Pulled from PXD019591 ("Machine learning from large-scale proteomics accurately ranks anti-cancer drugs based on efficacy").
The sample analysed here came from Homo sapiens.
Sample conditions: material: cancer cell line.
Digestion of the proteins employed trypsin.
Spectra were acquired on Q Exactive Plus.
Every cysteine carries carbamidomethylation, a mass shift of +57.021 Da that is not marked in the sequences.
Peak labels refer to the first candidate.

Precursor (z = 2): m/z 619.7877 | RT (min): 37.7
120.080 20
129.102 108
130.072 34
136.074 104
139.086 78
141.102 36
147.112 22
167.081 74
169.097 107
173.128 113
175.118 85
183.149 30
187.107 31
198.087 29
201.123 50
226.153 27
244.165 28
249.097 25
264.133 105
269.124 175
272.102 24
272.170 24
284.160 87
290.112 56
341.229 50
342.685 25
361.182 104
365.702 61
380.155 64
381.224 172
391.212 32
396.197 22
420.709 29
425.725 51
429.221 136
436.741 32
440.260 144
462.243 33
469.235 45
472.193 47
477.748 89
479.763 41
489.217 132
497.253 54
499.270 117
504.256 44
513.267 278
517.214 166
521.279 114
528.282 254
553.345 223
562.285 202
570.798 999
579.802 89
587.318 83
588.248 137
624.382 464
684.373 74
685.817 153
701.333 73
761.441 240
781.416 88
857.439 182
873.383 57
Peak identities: 187.107 [y2 +AP] | 284.160 [y3 +P] | 440.260 [y4 +R] | 553.345 [y5 +L] | 624.382 [y6 +A] | 761.441 [y7 +H] | 381.224 [y7(2+)] | 169.097 [y2-H2O] | 436.741 [y8-NH3(2+)] | 479.763 [y9-H3PO4(2+)] | 380.155 [b4-H3PO4] | 517.214 [b5-H3PO4] | 588.248 [b6-H3PO4] | 701.333 [b7-H3PO4] | 857.439 [b8-H3PO4] | 429.221 [b8-H3PO4(2+)] | 477.748 [b9-H3PO4(2+)] | 513.267 [b10-H3PO4(2+)] | 570.798 [precursor-H3PO4(2+)] | 341.229 [internal-ALR]
Proposed peptides:
- [Gln->pyro-Glu]-QAS[Phospho]QHALRPAP, 99%
PTMs: cyclisation to pyroglutamate on the N-terminus and phosphorylation on S3; Formula: C50H80N17O18P; Bonds covered: 6 of 10; Source protein: Protein unc-13 homolog D (UNC13D, Q70J99); Taxon: Homo sapiens; Precursor neutral mass: 1237.561 Da; Order taken from the database: Q1-Q4, A10-P11